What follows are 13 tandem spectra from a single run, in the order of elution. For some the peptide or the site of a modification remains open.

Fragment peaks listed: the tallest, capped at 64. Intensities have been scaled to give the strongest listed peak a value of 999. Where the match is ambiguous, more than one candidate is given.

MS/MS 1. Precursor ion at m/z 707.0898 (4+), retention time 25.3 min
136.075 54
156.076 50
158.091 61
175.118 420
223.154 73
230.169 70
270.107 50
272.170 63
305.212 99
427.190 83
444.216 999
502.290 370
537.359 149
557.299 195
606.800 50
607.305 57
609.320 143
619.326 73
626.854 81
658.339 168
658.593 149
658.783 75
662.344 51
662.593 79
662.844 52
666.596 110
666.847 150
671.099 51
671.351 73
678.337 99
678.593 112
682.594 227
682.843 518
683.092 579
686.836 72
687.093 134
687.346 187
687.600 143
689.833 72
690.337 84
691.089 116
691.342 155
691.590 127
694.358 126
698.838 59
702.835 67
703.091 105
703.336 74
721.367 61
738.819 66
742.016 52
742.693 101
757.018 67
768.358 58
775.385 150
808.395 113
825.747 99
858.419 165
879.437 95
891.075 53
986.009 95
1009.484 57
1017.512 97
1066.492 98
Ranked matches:
* (tmtpro)-QS(ph)PALQHRPM(ox)GQSQANHIPGDR [0.90]
Modified residues: a TMTpro tag on the N-terminus, phosphorylation on S2 and oxidation on M10
Monoisotopic mass: 2824.3513 Da
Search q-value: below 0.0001
Measured neutral mass: 2824.330 Da
Order not shown by the fragments: Q1-S2, P3-A4, L5-Q6, H7-Q14, P19-D21
Explained peaks: 158.091 y1-NH3; 175.118 y1; 270.107 internal PGD; 305.212 whole tag; 427.190 y4-NH3; 444.216 y4; 502.290 b2-H3PO4; 557.299 y5; 682.594 parent-H3PO4^4; 682.843 parent-H3PO4^4 isotope; 683.092 parent-H3PO4^4 2nd isotope; 691.089 parent-CH4SO^4; 691.342 b9-H2O^2; 694.358 y6; 702.835 parent-NH3^4; 703.091 parent-NH3^4 isotope; 703.336 parent-NH3^4 2nd isotope; 742.693 y20^3; 757.018 b17^3; 768.358 b4; 808.395 y7; 879.437 y8; 1009.484 b6; 1017.512 b16-H3PO4^2; 1066.492 b16^2

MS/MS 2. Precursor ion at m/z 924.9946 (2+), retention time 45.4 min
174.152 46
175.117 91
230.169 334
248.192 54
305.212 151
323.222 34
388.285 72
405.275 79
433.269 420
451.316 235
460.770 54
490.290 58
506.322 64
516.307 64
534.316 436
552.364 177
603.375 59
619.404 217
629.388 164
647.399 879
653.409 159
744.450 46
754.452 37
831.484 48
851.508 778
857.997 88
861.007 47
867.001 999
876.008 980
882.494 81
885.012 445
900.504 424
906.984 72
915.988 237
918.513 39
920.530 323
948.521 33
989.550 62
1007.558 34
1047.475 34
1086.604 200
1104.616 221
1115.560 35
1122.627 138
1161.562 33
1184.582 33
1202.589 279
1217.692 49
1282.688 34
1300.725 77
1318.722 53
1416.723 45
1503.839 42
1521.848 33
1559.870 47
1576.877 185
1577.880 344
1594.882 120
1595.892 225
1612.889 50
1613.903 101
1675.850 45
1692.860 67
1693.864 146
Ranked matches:
* (tmtpro)-QTLPSS(ph)PTTTK(tmtpro) [0.99]
Modified residues: a TMTpro tag on the N-terminus, phosphorylation on S6 and a TMTpro tag on K11
Monoisotopic mass: 1847.9891 Da
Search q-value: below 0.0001
Measured neutral mass: 1847.975 Da
Order not shown by the fragments: none
Explained peaks: 305.212 whole tag; 405.275 a1; 433.269 b1; 451.316 y1; 460.770 y6-H3PO4^2; 506.322 a2; 516.307 b2-H2O; 534.316 b2; 552.364 y2; 619.404 a3; 629.388 b3-H2O; 647.399 b3; 653.409 y3; 744.450 b4; 754.452 y4; 831.484 b5; 851.508 y5; 876.008 parent-H3PO4^2; 900.504 b6-H3PO4; 915.988 parent-H2O^2; 920.530 y6-H3PO4; 1007.558 y7-H3PO4; 1104.616 y8-H3PO4; 1184.582 y8-H2O; 1202.589 y8; 1217.692 y9-H3PO4; 1416.723 y10

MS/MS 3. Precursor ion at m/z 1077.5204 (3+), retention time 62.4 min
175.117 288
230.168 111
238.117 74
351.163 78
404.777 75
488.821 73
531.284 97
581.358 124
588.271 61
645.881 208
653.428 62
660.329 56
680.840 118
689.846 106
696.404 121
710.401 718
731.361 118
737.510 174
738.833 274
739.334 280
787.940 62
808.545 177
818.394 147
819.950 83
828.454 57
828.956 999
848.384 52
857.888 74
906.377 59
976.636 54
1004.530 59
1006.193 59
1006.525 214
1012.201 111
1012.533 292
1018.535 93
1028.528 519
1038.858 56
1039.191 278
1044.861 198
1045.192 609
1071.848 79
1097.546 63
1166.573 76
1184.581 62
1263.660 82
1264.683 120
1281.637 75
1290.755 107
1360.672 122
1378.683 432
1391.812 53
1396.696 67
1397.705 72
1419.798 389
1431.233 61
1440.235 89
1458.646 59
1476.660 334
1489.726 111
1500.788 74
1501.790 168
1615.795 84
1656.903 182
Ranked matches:
* (tmtpro)-K(tmtpro)APAGQEEPGT(ph)PPSS(ph)PLSAEQLDR [0.95]
Modified residues: a TMTpro tag on the N-terminus, a TMTpro tag on K1, phosphorylation on T11 and phosphorylation on S15
Monoisotopic mass: 3229.5554 Da
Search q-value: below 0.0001
Protein: Uracil-DNA glycosylase (UNG, P13051)
Taxon: Homo sapiens
Measured neutral mass: 3229.539 Da
Order not shown by the fragments: P3-A4, G5-Q6, P9-T11, P12-S15, P16-L17, Q21-D23
Explained peaks: 175.117 y1; 404.777 b2^2; 488.821 b4^2; 531.284 y4; 581.358 b6^2; 645.881 b7^2; 660.329 y5; 689.846 y13-H3PO4^2; 710.401 b8^2; 731.361 y6; 737.510 b1; 738.833 y13^2; 739.334 y13^2 isotope; 808.545 b2; 818.394 y7; 828.956 b11-H3PO4^2; 906.377 y16^2; 976.636 b4; 1028.528 y9; 1044.861 parent-H3PO4^3; 1045.192 parent-H3PO4^3 isotope; 1071.848 parent-NH3^3; 1097.546 y10-H3PO4; 1184.581 y11-H3PO4; 1281.637 y12-H3PO4; 1290.755 b7; 1378.683 y13-H3PO4; 1419.798 b8; 1458.646 y13-H2O; 1476.660 y13; 1656.903 b11-H3PO4

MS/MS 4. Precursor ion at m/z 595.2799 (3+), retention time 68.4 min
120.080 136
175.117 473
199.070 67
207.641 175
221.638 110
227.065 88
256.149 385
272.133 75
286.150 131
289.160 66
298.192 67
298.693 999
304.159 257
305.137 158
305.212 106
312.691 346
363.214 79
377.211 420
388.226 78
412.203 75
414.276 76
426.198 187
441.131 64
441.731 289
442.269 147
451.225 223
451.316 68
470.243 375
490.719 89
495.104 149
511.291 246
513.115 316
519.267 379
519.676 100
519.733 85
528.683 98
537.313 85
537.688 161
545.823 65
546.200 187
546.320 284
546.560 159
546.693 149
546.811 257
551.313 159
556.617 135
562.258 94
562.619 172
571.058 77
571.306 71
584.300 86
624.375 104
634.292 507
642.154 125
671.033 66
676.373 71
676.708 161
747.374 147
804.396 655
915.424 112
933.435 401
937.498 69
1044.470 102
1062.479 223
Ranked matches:
* (tmtpro)-HS(ph)LEEGLDMVNR [0.99]
Modified residues: a TMTpro tag on the N-terminus and phosphorylation on S2
Monoisotopic mass: 1782.8296 Da
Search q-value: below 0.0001
Protein: PABIR family member 2 (PABIR2, Q7Z309)
Taxon: Homo sapiens
Measured neutral mass: 1782.818 Da
Order not shown by the fragments: none
Explained peaks: 175.117 y1; 221.638 b1^2; 256.149 b2-H3PO4^2; 272.133 y2-NH3; 289.160 y2; 305.137 b2^2; 305.212 whole tag; 312.691 b3-H3PO4^2; 377.211 b4-H3PO4^2; 388.226 y3; 414.276 a1; 426.198 b4^2; 441.731 b5-H3PO4^2; 442.269 b1; 470.243 b6-H3PO4^2; 490.719 b5^2; 511.291 b2-H3PO4; 519.267 y4; 562.619 parent-H3PO4^3; 584.300 b8-H3PO4^2; 624.375 b3-H3PO4; 634.292 y5; 747.374 y6; 804.396 y7; 915.424 y8-H2O; 933.435 y8; 1044.470 y9-H2O; 1062.479 y9

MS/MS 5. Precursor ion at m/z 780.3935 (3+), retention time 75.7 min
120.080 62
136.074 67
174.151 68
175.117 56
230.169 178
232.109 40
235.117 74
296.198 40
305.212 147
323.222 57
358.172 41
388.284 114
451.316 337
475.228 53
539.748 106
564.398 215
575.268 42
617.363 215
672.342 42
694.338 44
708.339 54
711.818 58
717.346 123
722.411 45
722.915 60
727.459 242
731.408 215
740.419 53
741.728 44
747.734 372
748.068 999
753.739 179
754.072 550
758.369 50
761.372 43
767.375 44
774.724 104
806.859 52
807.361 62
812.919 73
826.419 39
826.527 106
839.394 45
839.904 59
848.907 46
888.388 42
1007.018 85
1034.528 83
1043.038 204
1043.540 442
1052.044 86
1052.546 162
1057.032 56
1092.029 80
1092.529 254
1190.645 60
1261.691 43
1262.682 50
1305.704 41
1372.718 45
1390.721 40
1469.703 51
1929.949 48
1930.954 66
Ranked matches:
* (tmtpro)-SRS(ph)PHEAGFC(cam)VYLK(tmtpro) [0.80]
* (tmtpro)-S(ph)RSPHEAGFC(cam)VYLK(tmtpro) [0.15]
Same sequence; the site is what is uncertain.
Measured neutral mass: 2338.159 Da
Explained peaks under the best match: 120.080 imm F; 136.074 imm Y; 305.212 whole tag; 358.172 b3^2; 451.316 y1; 475.228 b5^2; 539.748 b6^2; 564.398 y2; 575.268 b7^2; 617.363 b3-H3PO4; 708.339 b10-H3PO4^2; 727.459 y3; 747.734 parent-H3PO4^3; 774.724 parent-NH3^3; 806.859 b11^2; 807.361 b11^2 isotope; 812.919 y11^2; 826.527 y4; 839.394 b12-H3PO4^2; 839.904 b12-H3PO4^2 isotope; 888.388 b12^2; 1190.645 y7; 1261.691 y8; 1372.718 y9-H2O; 1390.721 y9

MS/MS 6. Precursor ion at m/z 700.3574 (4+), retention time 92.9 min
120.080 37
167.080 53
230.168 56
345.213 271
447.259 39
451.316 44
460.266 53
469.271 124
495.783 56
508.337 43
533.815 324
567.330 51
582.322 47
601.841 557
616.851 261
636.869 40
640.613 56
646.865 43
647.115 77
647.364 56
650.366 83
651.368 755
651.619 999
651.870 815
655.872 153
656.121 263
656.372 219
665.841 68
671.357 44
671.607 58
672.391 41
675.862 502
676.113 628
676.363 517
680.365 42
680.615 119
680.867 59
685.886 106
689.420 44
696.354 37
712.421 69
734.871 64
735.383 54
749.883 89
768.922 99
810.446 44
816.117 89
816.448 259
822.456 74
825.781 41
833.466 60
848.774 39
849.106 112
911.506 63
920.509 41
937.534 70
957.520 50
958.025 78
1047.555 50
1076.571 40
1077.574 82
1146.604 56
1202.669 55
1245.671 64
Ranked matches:
* (tmtpro)-RIDFTPVS(ph)PAPS(ph)PTRGFGK(tmtpro) [0.95]
Modified residues: a TMTpro tag on the N-terminus, phosphorylation on S8, phosphorylation on S12 and a TMTpro tag on K19
Monoisotopic mass: 2797.4215 Da
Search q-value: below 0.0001
Measured neutral mass: 2797.400 Da
Order not shown by the fragments: R1-D3, F4-T5, P6-V7, P9-A10, P11-S12, P13-R15, G16-F17
Explained peaks: 120.080 imm F; 345.213 b3^2; 451.316 y1; 460.266 b5-H2O^2; 469.271 b5^2; 508.337 y2; 533.815 y7^2; 567.330 b7^2; 601.841 b8-H3PO4^2; 616.851 y9-H3PO4^2; 650.366 b9-H3PO4^2; 665.841 y9^2; 672.391 b3-NH3; 675.862 parent-H3PO4^4; 676.113 parent-H3PO4^4 isotope; 676.363 parent-H3PO4^4 2nd isotope; 685.886 b10-H3PO4^2; 689.420 b3; 712.421 y4; 734.871 b10^2; 749.883 y11^2; 920.509 b5-NH3; 937.534 b5; 1202.669 b8-H3PO4

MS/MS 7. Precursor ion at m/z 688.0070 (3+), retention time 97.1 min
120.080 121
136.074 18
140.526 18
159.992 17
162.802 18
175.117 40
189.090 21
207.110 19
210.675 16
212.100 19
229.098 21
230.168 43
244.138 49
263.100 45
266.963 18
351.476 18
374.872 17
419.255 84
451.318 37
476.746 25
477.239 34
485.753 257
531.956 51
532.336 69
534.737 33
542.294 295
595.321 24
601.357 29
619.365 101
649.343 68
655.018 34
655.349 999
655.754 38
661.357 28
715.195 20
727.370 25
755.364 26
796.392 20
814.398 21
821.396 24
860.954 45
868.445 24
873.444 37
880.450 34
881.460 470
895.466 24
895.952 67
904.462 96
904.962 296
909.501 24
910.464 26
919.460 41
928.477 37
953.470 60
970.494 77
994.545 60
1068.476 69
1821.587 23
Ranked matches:
* (tmtpro)-NLSFDIPTGSLRDS(ph)R [0.98]
Modified residues: a TMTpro tag on the N-terminus and phosphorylation on S14
Monoisotopic mass: 2061.0217 Da
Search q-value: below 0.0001
Measured neutral mass: 2060.999 Da
Order not shown by the fragments: F4-D5, P7-D13
Explained peaks: 120.080 imm F; 175.117 y1; 244.138 y2-H3PO4; 263.100 internal FD; 419.255 b1; 485.753 y9-H3PO4^2; 532.336 b2; 534.737 y9^2; 542.294 y10-H3PO4^2; 601.357 b3-H2O; 619.365 b3; 655.349 parent-H3PO4^3; 860.954 b13^2; 873.444 y8-H3PO4; 881.460 b5; 895.466 b14-H3PO4^2; 970.494 y9-H3PO4; 994.545 b6; 1068.476 y9

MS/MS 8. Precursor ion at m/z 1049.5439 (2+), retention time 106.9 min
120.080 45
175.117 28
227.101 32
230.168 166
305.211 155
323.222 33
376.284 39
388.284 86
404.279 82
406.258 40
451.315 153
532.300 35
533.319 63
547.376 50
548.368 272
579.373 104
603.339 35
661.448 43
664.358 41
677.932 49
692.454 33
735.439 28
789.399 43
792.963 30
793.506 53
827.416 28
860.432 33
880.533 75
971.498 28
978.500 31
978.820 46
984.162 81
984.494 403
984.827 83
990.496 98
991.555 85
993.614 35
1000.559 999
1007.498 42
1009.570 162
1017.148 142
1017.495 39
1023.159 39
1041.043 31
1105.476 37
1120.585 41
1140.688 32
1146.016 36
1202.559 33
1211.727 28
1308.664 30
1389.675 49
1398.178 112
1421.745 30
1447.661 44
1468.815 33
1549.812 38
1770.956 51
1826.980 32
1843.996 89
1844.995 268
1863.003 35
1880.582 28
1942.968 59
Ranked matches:
* (tmtpro)-TGS(ph)AGEAFLSTIQK(tmtpro) [0.98]
Modified residues: a TMTpro tag on the N-terminus, phosphorylation on S3 and a TMTpro tag on K14
Monoisotopic mass: 2097.1004 Da
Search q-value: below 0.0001
Measured neutral mass: 2097.073 Da
Order not shown by the fragments: G2-S3, A4-E6
Explained peaks: 120.080 imm F; 305.211 whole tag; 406.258 b1; 451.315 y1; 532.300 b3-H3PO4; 579.373 y2; 603.339 b4-H3PO4; 692.454 y3; 789.399 b6-H3PO4; 793.506 y4; 860.432 b7-H3PO4; 880.533 y5; 993.614 y6; 1000.559 parent-H3PO4^2; 1007.498 b8-H3PO4; 1041.043 parent-NH3^2; 1105.476 b8; 1120.585 b9-H3PO4; 1140.688 y7; 1211.727 y8; 1308.664 b11-H3PO4; 1421.745 b12-H3PO4; 1468.815 y11; 1549.812 b13-H3PO4

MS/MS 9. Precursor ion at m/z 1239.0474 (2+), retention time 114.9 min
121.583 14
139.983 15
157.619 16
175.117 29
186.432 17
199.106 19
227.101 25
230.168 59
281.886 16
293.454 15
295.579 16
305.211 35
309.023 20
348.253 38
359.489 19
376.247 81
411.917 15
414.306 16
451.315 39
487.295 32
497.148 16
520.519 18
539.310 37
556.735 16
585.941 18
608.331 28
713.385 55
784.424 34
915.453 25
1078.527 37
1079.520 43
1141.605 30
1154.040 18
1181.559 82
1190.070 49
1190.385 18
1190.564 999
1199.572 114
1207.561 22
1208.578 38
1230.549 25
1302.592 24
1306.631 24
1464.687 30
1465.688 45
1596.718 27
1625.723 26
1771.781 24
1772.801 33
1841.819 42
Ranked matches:
* (tmtpro)-AYS(ph)FC(cam)GTVEYMAPEVVNR [0.98]
Modified residues: a TMTpro tag on the N-terminus, phosphorylation on S3 and carbamidomethylation on C5
Monoisotopic mass: 2476.1129 Da
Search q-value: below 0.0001
Measured neutral mass: 2476.080 Da
Order not shown by the fragments: F4-C5, G6-T7, P13-E14, V15-N17
Explained peaks: 175.117 y1; 199.106 internal PE-CO; 227.101 internal PE; 305.211 whole tag; 348.253 a1; 376.247 b1; 487.295 y4; 539.310 b2; 608.331 b3-H3PO4; 713.385 y6; 784.424 y7; 915.453 y8; 1078.527 y9; 1190.070 parent-H3PO4^2; 1207.561 y10; 1230.549 parent-NH3^2; 1306.631 y11; 1464.687 y13; 1465.688 y13 isotope; 1771.781 y15

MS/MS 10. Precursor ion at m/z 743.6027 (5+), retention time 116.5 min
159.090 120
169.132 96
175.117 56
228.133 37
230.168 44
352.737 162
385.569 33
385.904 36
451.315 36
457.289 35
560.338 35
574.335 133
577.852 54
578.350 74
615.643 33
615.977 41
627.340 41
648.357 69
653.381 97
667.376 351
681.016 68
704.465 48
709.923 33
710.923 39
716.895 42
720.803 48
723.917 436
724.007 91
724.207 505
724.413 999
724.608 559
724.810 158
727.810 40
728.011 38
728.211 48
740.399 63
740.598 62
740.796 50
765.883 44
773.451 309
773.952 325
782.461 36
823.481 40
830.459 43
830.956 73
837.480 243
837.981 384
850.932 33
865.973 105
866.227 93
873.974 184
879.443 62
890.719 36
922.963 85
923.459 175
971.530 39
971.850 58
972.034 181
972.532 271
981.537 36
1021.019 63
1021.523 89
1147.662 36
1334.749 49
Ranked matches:
* (tmtpro)-LIRPEYAWIVQPVSGAVYDRPGAS(ph)PK(tmtpro)R [0.99]
Modified residues: a TMTpro tag on the N-terminus, phosphorylation on S24 and a TMTpro tag on K26
Monoisotopic mass: 3713.0104 Da
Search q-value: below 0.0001
Protein: Nuclear pore complex protein Nup160 (NUP160, Q12769)
Taxon: Homo sapiens
Measured neutral mass: 3712.977 Da
Order not shown by the fragments: L1-E5, Y6-A7, P12-V13, A16-V17, Y18-S24, P25-K26
Explained peaks: 159.090 imm W; 175.117 y1; 228.133 internal GAV; 352.737 y3^2; 457.289 b5^2; 574.335 b7^2; 577.852 y8-H3PO4^2; 578.350 y8-H3PO4^2 isotope; 615.643 y14^3; 615.977 y14^3 isotope; 667.376 b8^2; 681.016 y16^3; 704.465 y3; 716.895 y10-H3PO4^2; 723.917 b9^2; 724.007 parent-H3PO4^5; 765.883 y10^2; 773.451 b10^2; 773.952 b10^2 isotope; 830.459 y13-H3PO4^2; 830.956 y13-H3PO4^2 isotope; 837.480 b11^2; 837.981 b11^2 isotope; 850.932 y12^2; 873.974 y14-H3PO4^2; 879.443 y13^2; 922.963 y14^2; 923.459 y14^2 isotope; 972.034 y16-H3PO4^2; 972.532 y16-H3PO4^2 isotope; 1021.019 y16^2; 1021.523 y16^2 isotope; 1147.662 b7

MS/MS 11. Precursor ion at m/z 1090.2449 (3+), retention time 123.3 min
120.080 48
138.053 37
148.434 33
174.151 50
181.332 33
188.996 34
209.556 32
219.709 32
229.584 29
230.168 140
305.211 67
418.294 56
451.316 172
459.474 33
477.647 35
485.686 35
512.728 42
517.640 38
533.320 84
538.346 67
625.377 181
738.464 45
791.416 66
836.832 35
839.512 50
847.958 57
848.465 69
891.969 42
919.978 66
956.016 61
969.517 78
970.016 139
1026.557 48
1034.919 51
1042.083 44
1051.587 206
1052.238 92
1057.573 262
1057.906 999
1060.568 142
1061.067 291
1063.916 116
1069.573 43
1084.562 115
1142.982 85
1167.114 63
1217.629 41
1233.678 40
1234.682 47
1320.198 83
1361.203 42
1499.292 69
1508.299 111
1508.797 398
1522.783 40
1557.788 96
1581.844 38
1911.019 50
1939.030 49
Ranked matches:
* (tmtpro)-IDYQGRPSGGFVISGVLS(ph)PDTISSK(tmtpro) [0.90]
Modified residues: a TMTpro tag on the N-terminus, phosphorylation on S18 and a TMTpro tag on K25
Monoisotopic mass: 3267.7038 Da
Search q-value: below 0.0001
Protein: Centromere protein C (CENPC, Q03188)
Taxon: Homo sapiens
Measured neutral mass: 3267.713 Da
Order not shown by the fragments: Y3-V12, S14-G15, L17-S18, P19-D20
Explained peaks: 120.080 imm F; 305.211 whole tag; 418.294 b1; 451.316 y1; 533.320 b2; 538.346 y2; 625.377 y3; 738.464 y4; 791.416 b12^2; 839.512 y5; 847.958 b13^2; 848.465 b13^2 isotope; 919.978 b15^2; 969.517 b16^2; 970.016 b16^2 isotope; 1051.587 y7; 1057.573 parent-H3PO4^3; 1060.568 b18-H3PO4^2; 1061.067 b18-H3PO4^2 isotope; 1084.562 parent-NH3^3; 1233.678 y9-H3PO4; 1234.682 y9-H3PO4 isotope; 1581.844 b12

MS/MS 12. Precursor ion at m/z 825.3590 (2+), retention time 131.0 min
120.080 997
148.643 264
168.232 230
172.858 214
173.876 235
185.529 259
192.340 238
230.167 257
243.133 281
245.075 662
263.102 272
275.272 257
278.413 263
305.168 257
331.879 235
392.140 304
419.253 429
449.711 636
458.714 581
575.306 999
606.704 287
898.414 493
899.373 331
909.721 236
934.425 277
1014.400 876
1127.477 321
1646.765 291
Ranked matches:
* (tmtpro)-NSS(ph)PEDLFDEI [0.90]
* (tmtpro)-NS(ph)SPEDLFDEI [0.10]
Same sequence; the site is what is uncertain.
Modified residues: a TMTpro tag on the N-terminus and phosphorylation on S3
Monoisotopic mass: 1648.7194 Da
Protein: DNA repair protein XRCC4 (XRCC4, Q13426)
Taxon: Homo sapiens
Measured neutral mass: 1648.703 Da
Order not shown by the fragments: S2-E5, F8-I11
Explained peaks under the best match: 120.080 imm F; 243.133 y2-H2O; 419.253 b1; 575.306 b3-H3PO4; 899.373 b5; 1014.400 b6; 1127.477 b7

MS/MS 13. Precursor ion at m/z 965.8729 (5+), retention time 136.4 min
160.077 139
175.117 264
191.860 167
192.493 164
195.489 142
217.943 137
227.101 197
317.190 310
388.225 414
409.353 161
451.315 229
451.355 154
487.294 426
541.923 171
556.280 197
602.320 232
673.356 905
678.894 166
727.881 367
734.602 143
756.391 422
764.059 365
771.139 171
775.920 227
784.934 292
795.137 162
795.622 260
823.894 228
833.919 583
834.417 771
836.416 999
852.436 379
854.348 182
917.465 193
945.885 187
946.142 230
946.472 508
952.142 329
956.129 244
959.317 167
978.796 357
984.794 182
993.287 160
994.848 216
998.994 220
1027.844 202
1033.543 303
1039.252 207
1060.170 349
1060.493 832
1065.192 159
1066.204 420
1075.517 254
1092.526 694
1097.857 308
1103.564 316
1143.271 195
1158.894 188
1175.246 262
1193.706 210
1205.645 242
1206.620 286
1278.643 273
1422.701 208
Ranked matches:
* (tmtpro)-HSASS(ph)PK(tmtpro)APDPEGLARPVS(ph)PDSPEIISELQQYADVAAAR [0.20]
* (tmtpro)-HSASS(ph)PK(tmtpro)APDPEGLARPVSPDS(ph)PEIISELQQYADVAAAR [0.15]
* (tmtpro)-HS(ph)ASSPK(tmtpro)APDPEGLARPVS(ph)PDSPEIISELQQYADVAAAR [0.10]
* (tmtpro)-HS(ph)ASSPK(tmtpro)APDPEGLARPVSPDS(ph)PEIISELQQYADVAAAR [0.10]
Same sequence; the site is what is uncertain.
Measured neutral mass: 4824.328 Da
Explained peaks under the best match: 175.117 y1; 227.101 internal PE; 317.190 y3; 388.225 y4; 487.294 y5; 556.280 b10^3; 602.320 y6; 673.356 y7; 678.894 b8-H3PO4^2; 727.881 b8^2; 756.391 b5-H3PO4; 764.059 b16^3; 784.934 b10-H3PO4^2; 833.919 b10^2; 834.417 b10^2 isotope; 836.416 y8; 946.472 y9-H2O; 984.794 b22^3; 1060.170 b24^3; 1075.517 y10-NH3; 1092.526 y10; 1097.857 b25^3

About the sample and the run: Organisms in this study: Homo sapiens and Bos taurus. The study develops a post-labelling treatment to reverse over-labelling of serine, threonine and tyrosine residues by NHS-ester isobaric (TMT) reagents, aiming to improve identification and quantitation. A BSA/casein digest was treated with methanol, ammonium hydroxide, hydroxylamine or methylamine, and TMTpro-labelled Expi293 human cell peptides were quenched with Tris, hydroxylamine or methylamine, then pooled and phospho-enriched to test compatibility with phosphopeptides. Experimental condition: strain: Expi293; material: cell line tryptic peptides; treatment: pooled quench conditions; extract: phosphopeptide enriched (Zr IMAC); pooled channels: Tris, hydroxylamine, methylamine quench. The peptides come from proteins digested with trypsin. Instrument = Orbitrap Ascend; fragmentation = HCD.